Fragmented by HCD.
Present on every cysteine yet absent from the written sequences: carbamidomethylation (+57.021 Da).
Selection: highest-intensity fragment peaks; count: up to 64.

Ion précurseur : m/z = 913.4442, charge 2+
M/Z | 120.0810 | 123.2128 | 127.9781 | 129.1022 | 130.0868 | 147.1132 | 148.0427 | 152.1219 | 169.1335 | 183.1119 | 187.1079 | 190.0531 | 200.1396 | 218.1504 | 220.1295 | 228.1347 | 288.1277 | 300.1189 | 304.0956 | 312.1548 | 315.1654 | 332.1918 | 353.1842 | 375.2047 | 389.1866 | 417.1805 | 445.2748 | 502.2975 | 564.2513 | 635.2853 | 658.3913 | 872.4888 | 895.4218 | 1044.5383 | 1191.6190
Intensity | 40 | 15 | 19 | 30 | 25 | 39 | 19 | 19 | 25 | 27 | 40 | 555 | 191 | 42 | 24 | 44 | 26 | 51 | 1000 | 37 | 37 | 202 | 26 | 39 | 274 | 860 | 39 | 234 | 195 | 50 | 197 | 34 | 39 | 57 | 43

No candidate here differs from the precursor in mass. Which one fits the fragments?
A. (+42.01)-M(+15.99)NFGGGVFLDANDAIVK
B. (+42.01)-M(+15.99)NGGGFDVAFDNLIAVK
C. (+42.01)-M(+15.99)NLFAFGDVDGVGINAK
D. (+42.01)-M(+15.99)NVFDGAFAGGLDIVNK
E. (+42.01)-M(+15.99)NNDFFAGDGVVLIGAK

Answer: C
b and y ions matched to peaks: 3 for A, 3 for B, 14 for C, 3 for D and 4 for E.

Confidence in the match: near certain
Identified fragments: y1+ 147.11, y2+ 218.15, y3+ 332.19, y4+ 445.27, y5+ 502.30, y7+ 658.39, y9+ 872.49, y11+ 1044.54, y12+ 1191.62, b1+ 190.05, b2+ 304.10, b3+ 417.18, b4+ 564.25, b5+ 635.29, y1-H2O+ 129.10, y1-NH3+ 130.09, y2-H2O+ 200.14, y3-NH3+ 315.17, b3-CH4SO+ 353.18, a3+ 389.19, internal-NL 228.13, internal-NLF 375.20, imm. F 120.08